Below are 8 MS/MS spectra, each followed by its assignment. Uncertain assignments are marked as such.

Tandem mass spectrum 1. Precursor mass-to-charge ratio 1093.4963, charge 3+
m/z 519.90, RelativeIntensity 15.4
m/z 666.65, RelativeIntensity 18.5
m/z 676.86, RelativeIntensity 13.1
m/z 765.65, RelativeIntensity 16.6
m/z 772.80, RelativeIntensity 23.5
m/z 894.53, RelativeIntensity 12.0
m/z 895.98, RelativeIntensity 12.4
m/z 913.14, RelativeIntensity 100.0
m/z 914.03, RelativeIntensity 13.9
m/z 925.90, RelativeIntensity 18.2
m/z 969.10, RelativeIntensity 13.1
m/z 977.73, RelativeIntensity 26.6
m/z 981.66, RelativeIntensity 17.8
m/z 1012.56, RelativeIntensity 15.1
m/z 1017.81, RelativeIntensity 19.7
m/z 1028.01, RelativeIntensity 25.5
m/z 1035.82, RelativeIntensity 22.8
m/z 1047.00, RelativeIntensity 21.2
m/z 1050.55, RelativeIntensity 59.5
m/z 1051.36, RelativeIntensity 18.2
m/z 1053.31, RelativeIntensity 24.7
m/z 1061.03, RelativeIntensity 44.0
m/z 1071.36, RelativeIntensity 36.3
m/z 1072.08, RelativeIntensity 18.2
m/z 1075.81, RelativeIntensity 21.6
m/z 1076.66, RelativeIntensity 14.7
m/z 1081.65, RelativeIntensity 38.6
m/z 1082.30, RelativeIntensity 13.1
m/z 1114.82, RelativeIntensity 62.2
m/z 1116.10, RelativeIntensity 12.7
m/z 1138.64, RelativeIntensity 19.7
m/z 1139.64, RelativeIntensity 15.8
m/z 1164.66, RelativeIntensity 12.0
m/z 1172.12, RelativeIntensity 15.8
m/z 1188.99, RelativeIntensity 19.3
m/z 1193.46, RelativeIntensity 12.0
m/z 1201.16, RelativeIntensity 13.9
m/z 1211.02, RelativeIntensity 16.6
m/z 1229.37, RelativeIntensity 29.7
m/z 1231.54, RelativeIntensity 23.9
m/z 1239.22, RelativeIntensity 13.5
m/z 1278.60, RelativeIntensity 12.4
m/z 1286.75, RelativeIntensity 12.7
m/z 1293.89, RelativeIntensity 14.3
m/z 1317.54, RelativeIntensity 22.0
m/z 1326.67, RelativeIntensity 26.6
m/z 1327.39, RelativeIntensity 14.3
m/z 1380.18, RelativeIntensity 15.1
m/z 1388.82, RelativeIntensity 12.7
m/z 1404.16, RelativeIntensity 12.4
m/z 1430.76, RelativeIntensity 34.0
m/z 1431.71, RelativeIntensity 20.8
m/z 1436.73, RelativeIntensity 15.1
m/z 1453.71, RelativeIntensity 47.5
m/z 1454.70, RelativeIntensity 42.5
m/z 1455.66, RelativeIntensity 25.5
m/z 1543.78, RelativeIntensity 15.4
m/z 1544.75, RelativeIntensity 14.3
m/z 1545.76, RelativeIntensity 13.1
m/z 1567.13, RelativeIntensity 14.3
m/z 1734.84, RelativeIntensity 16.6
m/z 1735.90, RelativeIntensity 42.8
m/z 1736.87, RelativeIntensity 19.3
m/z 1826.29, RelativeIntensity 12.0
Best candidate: AFQM[Oxidation]DNVDISSTQPAIIN[Deamidated]ADSYDSSASTNAK
Certainty: uncertain, 50%
Close rivals: AFQM[Oxidation]DNVDISSTQPAIINADSYDSSASTN[Deamidated]AK (outside chance, 10%); AFQM[Oxidation]DNVDISSTQ[Deamidated]PAIINADSYDSSASTNAK (outside chance, 10%)
Positional isomers that this scan does not fully resolve.
Precursor neutral mass: 3277.467 Da
Assignments (first sequence):
765.65	y8
772.80	y15++
913.14	y18++
977.73	y19++
1028.01	y20++
1071.36	y21++
1114.82	y22++
1229.37	y24++
1278.60	y25++
1050.55	b9
1453.71	b13
1734.84	b16
1017.81	b19++
1380.18	b26++
1567.13	b30++
1436.73	b13-NH3
1051.36	b9 isotope
1454.70	b13 isotope

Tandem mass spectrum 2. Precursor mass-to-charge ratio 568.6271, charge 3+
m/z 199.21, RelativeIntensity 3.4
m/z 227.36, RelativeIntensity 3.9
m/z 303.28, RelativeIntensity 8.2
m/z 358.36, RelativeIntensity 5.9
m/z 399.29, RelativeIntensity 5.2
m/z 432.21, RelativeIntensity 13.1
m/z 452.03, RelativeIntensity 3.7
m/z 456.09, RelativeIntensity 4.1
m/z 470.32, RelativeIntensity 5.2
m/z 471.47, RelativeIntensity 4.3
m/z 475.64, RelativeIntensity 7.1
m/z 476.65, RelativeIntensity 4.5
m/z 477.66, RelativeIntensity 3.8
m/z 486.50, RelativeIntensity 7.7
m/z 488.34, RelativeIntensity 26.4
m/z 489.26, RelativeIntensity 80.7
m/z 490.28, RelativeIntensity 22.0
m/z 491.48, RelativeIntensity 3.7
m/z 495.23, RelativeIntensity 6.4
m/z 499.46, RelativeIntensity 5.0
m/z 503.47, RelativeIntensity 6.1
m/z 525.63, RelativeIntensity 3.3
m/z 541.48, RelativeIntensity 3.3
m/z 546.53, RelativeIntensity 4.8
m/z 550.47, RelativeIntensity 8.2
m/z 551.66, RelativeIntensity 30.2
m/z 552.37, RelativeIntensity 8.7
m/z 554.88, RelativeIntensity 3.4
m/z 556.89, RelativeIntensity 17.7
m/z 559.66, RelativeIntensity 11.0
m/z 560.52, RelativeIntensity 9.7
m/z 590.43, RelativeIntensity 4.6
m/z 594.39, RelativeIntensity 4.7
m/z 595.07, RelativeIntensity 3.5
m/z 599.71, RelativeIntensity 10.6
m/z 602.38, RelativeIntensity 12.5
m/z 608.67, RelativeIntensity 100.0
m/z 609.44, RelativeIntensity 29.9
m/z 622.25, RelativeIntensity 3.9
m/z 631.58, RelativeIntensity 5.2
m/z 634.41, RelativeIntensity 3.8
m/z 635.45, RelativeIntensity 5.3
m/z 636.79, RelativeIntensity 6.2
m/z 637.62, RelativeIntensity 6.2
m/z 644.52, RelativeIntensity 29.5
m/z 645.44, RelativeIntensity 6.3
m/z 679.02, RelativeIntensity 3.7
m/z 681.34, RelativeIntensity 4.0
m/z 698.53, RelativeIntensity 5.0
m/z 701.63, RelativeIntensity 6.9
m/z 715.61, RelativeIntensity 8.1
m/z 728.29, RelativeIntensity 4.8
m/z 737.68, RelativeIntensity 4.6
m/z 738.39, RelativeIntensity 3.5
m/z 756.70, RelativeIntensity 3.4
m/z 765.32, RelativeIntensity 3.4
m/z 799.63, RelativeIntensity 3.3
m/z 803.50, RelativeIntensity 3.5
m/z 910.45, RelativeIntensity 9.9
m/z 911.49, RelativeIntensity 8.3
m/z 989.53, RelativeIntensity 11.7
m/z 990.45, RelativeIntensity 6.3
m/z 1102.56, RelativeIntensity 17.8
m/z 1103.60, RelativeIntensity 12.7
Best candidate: N[Deamidated]STLAPLGSM[Oxidation]LIGEGAR
Certainty: probable, 95%
Close rivals: none close
Molecular formula: C71H122N20O26S | Error: +2.0 ppm | Bonds covered: 7 of 16 | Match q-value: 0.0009 | Precursor neutral mass: 1702.859 Da
Assignments:
303.28	y3
432.21	y4
489.26	y5
602.38	y6
715.61	y7
358.36	y7++
644.52	y13++
488.34	b5
989.53	b10
1102.56	b11
551.66	b11++
608.67	b12++
399.29	b4-H2O
470.32	b5-H2O
738.39	b8-NH3
490.28	y5 isotope
990.45	b10 isotope
1103.60	b11 isotope

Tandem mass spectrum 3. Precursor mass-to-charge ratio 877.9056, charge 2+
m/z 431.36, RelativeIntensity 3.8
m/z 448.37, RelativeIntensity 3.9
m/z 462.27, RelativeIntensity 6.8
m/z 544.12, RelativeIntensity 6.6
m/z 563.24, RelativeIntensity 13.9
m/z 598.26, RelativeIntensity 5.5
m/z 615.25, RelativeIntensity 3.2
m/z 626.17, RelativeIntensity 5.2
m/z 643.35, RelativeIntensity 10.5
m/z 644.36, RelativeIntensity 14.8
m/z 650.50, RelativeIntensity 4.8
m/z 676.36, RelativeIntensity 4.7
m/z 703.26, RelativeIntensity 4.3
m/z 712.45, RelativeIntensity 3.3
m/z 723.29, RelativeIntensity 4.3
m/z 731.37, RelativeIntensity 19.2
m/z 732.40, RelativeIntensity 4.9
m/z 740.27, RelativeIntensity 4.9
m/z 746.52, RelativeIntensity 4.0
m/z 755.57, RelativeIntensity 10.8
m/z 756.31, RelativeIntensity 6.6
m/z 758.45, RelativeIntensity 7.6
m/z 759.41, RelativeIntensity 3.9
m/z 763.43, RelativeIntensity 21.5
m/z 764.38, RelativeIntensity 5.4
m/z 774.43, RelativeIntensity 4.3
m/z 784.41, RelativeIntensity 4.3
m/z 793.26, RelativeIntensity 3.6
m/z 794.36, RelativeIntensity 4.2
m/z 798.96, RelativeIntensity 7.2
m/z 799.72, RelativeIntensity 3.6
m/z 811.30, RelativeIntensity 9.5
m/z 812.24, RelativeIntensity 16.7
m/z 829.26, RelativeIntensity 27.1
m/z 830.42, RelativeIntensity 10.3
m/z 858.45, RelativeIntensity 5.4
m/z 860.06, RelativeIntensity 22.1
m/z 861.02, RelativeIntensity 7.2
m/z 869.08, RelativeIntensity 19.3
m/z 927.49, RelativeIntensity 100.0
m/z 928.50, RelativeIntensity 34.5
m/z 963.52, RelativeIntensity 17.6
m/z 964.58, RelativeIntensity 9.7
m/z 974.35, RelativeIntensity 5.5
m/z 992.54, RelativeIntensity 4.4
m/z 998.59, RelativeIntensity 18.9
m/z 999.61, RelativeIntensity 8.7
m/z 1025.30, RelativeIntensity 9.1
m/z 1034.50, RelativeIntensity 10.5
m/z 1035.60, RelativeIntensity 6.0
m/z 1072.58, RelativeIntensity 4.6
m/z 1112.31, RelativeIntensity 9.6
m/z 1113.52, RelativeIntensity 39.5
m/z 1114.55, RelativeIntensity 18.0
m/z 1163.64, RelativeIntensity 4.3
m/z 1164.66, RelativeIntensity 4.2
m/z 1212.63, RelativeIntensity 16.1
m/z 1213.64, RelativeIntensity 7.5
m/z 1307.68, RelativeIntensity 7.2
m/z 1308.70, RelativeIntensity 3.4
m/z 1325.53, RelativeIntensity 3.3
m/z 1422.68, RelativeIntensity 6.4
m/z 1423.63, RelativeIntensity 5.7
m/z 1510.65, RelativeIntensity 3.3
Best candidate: TGSSN[Deamidated]GSEASLSLTSEAR
Certainty: secure, 98%
Close rivals: none close
Molecular formula: C68H115N21O33 | Error: +0.0 ppm | Bonds covered: 11 of 17 | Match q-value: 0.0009 | Precursor neutral mass: 1753.797 Da
Assignments:
462.27	y4
563.24	y5
676.36	y6
763.43	y7
963.52	y9
1034.50	y10
1163.64	y11
1307.68	y13
1422.68	y14
755.57	y15++
798.96	y16++
992.54	b11
858.45	y8-H2O
703.26	b8-H2O
774.43	b9-H2O
974.35	b11-H2O
869.08	precursor-H2O++
964.58	y9 isotope
1035.60	y10 isotope
1308.70	y13 isotope
1423.63	y14 isotope

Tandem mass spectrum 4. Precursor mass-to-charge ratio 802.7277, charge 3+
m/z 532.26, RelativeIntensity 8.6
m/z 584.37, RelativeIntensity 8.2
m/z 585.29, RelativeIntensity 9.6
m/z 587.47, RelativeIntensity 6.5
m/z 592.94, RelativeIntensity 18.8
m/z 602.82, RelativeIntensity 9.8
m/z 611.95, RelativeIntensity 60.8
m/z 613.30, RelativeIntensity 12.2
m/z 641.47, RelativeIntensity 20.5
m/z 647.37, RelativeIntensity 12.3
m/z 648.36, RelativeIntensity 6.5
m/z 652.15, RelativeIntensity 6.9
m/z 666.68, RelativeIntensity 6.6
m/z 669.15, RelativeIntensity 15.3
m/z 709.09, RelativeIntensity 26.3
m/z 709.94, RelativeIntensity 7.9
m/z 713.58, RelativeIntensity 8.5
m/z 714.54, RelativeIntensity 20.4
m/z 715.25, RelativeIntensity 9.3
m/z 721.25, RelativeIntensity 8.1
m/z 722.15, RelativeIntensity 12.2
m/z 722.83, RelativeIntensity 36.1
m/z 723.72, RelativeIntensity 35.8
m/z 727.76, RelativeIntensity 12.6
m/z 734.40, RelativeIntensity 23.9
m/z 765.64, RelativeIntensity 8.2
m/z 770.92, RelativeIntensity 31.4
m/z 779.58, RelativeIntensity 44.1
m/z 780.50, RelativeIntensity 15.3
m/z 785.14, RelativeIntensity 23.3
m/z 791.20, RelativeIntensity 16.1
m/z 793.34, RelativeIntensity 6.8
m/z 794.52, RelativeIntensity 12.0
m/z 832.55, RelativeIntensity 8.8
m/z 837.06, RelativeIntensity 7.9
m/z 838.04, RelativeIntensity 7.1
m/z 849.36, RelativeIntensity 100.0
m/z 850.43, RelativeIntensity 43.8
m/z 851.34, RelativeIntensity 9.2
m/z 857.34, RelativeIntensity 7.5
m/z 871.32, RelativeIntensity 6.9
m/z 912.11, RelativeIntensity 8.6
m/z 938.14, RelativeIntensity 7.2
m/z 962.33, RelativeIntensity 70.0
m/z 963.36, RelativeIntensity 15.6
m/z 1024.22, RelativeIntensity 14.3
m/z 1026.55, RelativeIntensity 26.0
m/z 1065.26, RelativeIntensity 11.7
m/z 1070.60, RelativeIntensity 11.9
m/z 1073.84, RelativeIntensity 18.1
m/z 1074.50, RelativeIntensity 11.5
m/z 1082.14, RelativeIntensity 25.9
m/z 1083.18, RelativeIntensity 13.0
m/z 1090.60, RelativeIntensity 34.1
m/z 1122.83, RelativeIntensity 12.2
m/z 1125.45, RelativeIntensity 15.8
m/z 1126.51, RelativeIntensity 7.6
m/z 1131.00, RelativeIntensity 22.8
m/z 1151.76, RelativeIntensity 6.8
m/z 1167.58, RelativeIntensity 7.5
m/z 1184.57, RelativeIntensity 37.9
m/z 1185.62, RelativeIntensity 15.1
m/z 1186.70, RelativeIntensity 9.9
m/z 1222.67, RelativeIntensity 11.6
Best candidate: LLQETKLDENPYIDSN[Deamidated]GDVNK
Certainty: secure, 98%
Close rivals: none close
Molecular formula: C103H164N26O40 | Error: +0.6 ppm | Bonds covered: 13 of 20 | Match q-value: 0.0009 | Precursor neutral mass: 2405.161 Da
Assignments:
532.26	y5
647.37	y6
734.40	y7
849.36	y8
962.33	y9
1125.45	y10
1222.67	y11
611.95	y11++
1026.55	y18++
1090.60	y19++
585.29	b5
1070.60	b9
1184.57	b10
592.94	b10++
641.47	b11++
722.83	b12++
779.58	b13++
837.06	b14++
938.14	b16++
1024.22	b18++
1131.00	b20++
1167.58	b10-NH3
871.32	b15-H2O++
648.36	y6 isotope
850.43	y8 isotope
963.36	y9 isotope
1126.51	y10 isotope
1185.62	b10 isotope

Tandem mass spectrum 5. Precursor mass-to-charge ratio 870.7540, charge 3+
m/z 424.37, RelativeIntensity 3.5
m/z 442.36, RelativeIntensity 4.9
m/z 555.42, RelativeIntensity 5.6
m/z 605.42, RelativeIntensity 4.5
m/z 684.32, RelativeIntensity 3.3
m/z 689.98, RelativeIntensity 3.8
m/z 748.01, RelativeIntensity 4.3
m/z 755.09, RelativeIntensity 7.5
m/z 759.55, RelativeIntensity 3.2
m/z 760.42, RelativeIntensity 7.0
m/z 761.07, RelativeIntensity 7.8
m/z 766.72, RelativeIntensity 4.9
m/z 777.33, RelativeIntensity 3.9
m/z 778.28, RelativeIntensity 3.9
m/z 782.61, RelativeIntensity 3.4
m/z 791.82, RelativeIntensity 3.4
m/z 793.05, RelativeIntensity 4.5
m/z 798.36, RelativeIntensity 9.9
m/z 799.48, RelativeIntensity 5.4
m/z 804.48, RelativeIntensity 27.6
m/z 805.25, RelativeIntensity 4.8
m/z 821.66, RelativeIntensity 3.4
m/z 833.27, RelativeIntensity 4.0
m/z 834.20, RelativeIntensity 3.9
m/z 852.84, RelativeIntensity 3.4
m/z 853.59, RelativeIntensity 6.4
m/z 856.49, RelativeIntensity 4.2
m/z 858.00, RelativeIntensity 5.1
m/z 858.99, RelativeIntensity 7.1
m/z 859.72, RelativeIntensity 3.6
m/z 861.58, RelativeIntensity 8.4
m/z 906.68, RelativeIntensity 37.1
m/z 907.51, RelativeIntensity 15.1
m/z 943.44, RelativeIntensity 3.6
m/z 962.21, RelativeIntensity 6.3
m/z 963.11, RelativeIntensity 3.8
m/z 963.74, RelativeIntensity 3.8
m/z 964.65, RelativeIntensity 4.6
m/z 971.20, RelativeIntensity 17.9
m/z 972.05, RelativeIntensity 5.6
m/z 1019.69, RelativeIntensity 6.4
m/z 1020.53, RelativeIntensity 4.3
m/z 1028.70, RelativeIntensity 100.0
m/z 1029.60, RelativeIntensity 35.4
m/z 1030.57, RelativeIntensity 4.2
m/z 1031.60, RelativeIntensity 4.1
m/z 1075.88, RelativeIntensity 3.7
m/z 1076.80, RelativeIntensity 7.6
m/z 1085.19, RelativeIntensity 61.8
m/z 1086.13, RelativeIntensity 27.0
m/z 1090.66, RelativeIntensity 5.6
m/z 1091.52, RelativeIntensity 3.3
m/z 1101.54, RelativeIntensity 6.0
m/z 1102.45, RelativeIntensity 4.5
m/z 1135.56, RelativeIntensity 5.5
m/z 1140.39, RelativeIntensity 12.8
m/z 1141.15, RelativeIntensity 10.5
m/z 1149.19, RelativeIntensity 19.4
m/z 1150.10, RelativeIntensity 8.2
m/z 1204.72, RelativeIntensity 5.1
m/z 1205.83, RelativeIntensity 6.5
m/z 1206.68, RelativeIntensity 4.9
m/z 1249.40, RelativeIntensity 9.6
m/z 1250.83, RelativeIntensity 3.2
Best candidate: ISIQIN[Deamidated]EGPYQHQASDTAYQFAK
Certainty: favoured, 70%
Close rivals: ISIQINEGPYQHQ[Deamidated]ASDTAYQFAK (outside chance, 15%)
Positional isomers that this scan does not fully resolve.
Precursor neutral mass: 2609.240 Da
Assignments (first sequence):
943.44	y8
1101.54	y10
748.01	y13++
906.68	y16++
971.20	y17++
1028.70	y18++
1085.19	y19++
1149.19	y20++
804.48	y21+++
1249.40	y22++
442.36	b4
555.42	b5
856.49	b8
1140.39	y20-H2O++ or y20-NH3++
1102.45	y10 isotope

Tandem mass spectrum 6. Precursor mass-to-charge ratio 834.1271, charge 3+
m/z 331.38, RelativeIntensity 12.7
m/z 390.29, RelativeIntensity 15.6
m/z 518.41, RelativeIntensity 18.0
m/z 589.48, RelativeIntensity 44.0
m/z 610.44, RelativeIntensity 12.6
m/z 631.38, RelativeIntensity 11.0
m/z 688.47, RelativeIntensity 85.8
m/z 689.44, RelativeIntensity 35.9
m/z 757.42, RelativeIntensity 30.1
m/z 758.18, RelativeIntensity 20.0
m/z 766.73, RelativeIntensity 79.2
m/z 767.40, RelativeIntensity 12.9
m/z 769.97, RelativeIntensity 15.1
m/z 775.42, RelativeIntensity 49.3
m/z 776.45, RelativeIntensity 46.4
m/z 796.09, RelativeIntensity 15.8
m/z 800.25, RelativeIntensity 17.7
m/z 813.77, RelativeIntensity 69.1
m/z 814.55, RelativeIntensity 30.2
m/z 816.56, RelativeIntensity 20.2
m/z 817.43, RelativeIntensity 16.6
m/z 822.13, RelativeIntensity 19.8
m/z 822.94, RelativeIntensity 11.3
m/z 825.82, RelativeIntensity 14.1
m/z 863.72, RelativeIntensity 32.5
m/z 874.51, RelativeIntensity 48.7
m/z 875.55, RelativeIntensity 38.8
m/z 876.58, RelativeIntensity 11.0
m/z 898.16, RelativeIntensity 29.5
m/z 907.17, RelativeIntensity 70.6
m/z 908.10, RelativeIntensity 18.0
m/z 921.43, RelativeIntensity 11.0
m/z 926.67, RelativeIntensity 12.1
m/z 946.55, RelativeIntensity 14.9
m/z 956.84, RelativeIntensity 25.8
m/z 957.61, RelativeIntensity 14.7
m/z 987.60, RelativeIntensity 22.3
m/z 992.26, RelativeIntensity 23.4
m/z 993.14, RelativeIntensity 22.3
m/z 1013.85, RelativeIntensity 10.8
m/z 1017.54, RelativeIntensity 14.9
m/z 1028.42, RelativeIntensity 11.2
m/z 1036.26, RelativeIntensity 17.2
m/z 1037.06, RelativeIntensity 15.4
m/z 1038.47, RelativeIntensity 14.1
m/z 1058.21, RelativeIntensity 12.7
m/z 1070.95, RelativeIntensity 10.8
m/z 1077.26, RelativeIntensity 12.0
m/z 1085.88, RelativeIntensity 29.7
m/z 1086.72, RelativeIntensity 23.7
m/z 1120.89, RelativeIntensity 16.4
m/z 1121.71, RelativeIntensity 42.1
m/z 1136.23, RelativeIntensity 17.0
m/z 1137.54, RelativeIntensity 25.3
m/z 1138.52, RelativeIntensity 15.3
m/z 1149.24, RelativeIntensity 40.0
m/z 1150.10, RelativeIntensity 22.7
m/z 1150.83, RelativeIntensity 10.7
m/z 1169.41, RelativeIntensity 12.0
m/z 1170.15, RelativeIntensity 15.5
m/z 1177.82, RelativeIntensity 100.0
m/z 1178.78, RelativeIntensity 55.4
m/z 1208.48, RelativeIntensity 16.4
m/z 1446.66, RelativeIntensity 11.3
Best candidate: KYIIAPN[Deamidated]GLQVGEEIVSGNSVAIK
Certainty: probable, 85%
Close rivals: KYIIAPNGLQ[Deamidated]VGEEIVSGNSVAIK (outside chance, 10%)
Positional isomers that this scan does not fully resolve.
Molecular formula: C112H186N28O36 | Error: +0.4 ppm | Bonds covered: 11 of 23 | Precursor neutral mass: 2499.359 Da
Assignments (first sequence):
331.38	y3
631.38	y6
688.47	y7
775.42	y8
874.51	y9
987.60	y10
822.13	y16++
956.84	y19++
992.26	y20++
518.41	b4
589.48	b5
757.42	b14++
863.72	b16++
907.17	b17++
1036.26	b20++
1085.88	b21++
1177.82	b23++
898.16	b17-H2O++
926.67	b18-H2O++
689.44	y7 isotope

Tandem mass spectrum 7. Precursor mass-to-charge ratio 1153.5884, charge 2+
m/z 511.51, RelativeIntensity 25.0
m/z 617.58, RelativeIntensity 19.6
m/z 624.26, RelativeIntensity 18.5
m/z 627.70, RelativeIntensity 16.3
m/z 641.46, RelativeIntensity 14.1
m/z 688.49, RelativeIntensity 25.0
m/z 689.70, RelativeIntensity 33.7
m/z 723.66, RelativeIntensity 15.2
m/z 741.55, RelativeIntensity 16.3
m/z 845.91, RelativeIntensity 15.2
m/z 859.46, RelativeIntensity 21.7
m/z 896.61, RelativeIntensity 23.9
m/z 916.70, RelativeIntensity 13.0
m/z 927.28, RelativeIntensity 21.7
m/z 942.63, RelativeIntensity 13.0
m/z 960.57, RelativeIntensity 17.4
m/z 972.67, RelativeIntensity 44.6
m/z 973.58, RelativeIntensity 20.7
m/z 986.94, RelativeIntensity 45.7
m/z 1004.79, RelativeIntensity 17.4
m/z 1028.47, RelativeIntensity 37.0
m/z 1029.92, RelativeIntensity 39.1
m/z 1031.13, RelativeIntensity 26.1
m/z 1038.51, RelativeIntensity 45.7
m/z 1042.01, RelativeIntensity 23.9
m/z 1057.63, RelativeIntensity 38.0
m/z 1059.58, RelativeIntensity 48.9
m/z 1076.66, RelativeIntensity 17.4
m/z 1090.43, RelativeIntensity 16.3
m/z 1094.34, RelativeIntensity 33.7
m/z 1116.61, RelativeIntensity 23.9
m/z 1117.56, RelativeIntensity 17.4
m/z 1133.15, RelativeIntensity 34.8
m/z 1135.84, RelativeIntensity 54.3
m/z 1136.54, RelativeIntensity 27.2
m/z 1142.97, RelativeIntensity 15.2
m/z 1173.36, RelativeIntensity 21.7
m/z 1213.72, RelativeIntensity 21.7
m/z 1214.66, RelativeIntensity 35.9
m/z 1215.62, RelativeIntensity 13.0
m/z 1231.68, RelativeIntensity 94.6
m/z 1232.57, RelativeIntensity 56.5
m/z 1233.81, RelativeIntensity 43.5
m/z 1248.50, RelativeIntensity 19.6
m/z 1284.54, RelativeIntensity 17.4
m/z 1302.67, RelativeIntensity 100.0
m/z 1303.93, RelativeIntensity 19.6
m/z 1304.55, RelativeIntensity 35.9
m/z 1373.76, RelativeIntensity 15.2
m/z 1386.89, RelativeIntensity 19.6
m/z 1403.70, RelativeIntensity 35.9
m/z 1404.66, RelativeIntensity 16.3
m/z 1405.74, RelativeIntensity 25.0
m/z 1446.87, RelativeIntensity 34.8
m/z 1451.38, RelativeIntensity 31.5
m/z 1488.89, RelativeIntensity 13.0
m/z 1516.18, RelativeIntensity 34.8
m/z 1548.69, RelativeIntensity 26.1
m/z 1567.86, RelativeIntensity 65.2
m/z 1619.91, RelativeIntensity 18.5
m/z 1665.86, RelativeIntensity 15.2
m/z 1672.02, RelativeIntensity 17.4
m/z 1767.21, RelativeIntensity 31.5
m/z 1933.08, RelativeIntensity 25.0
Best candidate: VMPTLVVYTAN[Deamidated]GSGGGLAQNDIK
Certainty: favoured, 80%
Close rivals: none close
Precursor neutral mass: 2305.162 Da
Assignments:
688.49	y6
972.67	y10
1059.58	y11
1116.61	y12
1231.68	y13
1302.67	y14
1403.70	y15
1665.86	y17
1038.51	y21++
641.46	b6
1213.72	y13-H2O
1548.69	y16-H2O
1057.63	b10-H2O
1373.76	b14-H2O
973.58	y10 isotope
1117.56	y12 isotope
1232.57	y13 isotope
1404.66	y15 isotope

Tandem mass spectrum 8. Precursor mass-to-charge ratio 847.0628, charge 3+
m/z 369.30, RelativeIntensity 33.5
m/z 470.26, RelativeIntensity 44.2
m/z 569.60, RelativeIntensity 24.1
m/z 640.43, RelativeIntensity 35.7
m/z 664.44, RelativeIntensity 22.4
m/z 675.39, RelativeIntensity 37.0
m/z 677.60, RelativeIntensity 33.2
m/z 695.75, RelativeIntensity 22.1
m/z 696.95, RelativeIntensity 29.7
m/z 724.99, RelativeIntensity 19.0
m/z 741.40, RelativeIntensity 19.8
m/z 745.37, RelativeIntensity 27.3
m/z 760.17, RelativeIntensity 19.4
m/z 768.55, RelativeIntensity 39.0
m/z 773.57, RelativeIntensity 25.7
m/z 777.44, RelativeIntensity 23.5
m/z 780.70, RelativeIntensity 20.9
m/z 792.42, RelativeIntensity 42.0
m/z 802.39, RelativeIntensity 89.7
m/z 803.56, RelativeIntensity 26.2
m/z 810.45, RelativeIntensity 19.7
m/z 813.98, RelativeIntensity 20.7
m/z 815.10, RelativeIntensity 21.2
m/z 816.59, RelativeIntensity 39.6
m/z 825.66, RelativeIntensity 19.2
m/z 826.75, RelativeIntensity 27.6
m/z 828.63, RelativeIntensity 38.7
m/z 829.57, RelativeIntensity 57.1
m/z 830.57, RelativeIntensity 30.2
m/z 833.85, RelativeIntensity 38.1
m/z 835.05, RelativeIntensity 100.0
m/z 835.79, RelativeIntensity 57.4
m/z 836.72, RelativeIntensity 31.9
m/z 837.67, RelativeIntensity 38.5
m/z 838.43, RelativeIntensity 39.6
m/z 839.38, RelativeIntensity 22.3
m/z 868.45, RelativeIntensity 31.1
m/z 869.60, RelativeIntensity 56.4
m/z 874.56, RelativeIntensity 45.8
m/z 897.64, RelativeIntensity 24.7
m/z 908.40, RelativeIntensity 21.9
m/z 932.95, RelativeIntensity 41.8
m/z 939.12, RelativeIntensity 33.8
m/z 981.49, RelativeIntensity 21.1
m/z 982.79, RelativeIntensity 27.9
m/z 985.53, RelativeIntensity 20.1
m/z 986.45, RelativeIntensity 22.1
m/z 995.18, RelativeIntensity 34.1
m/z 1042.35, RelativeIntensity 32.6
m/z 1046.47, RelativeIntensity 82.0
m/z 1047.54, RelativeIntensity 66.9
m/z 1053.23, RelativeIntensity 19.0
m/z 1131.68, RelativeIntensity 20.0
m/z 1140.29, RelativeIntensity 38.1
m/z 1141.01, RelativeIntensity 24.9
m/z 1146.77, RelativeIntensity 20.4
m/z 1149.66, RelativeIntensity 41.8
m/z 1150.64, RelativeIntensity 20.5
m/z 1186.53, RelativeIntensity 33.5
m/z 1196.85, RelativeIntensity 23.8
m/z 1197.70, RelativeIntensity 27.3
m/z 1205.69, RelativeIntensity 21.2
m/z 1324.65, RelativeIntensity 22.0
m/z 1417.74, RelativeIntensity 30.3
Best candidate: HWNIIQN[Deamidated]GGQGFGSGFYNNSVNK
Certainty: probable, 85%
Close rivals: HWNIIQNGGQ[Deamidated]GFGSGFYNNSVNK (outside chance, 5%)
Positional isomers that this scan does not fully resolve.
Molecular formula: C113H159N33O35 | Error: -0.4 ppm | Bonds covered: 10 of 22 | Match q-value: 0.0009 | Precursor neutral mass: 2538.167 Da
Assignments (first sequence):
675.39	y6
838.43	y7
985.53	y8
1186.53	y11
695.75	y13++
760.17	y14++
874.56	y17++
995.18	y19++
664.44	b5
792.42	b6
1149.66	b10
677.60	b12++
932.95	b17++
1140.29	b21++
696.95	b13-H2O++
839.38	y7 isotope
1150.64	b10 isotope

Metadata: Species in the dataset: Bathymodiolus thermophilus and Bathymodiolus azoricus. Conditions of this sample: material: gill tissue. Proteins were proteolysed with trypsin. Fragment tolerance: 0.5 m/z.